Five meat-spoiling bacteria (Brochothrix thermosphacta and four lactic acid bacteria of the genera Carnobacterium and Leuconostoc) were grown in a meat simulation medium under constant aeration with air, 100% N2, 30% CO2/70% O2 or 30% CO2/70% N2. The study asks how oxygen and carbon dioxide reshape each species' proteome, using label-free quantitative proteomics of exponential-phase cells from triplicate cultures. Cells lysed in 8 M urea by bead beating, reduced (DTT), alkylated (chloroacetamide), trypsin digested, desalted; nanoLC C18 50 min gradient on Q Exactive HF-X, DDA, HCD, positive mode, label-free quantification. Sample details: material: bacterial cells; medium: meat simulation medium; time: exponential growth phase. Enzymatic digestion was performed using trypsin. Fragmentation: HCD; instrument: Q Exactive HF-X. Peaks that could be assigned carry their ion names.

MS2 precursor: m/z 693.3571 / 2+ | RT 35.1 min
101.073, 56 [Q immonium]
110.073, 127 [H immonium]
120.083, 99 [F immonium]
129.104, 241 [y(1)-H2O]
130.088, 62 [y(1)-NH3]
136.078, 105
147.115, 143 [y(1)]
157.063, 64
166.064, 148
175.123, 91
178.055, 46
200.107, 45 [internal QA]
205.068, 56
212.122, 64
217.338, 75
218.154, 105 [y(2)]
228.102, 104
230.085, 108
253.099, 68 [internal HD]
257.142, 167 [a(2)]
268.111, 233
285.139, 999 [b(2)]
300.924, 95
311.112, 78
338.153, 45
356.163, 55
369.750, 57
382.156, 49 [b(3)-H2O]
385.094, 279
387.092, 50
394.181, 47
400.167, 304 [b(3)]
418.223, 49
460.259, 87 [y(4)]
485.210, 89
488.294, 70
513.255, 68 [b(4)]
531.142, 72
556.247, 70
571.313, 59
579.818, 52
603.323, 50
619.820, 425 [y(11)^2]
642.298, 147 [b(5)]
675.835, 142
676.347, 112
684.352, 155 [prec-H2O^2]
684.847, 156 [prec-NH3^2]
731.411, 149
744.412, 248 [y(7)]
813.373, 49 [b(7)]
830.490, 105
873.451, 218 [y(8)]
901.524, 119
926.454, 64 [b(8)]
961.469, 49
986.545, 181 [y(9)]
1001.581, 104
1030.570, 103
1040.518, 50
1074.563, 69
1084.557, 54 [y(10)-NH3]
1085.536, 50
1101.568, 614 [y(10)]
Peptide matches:
- FHDLEGNLNQAK	high
Calculated monoisotopic mass: 1384.6735 Da | Bond coverage: 9 of 11 | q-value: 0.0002 | Source protein: ABC-F family ATP-binding cassette domain-containing protein (MX635_11485, A0AAW8RDE1) | Neutral mass: 1384.700 Da | Order not shown by the fragments: G6-N7, N9-Q10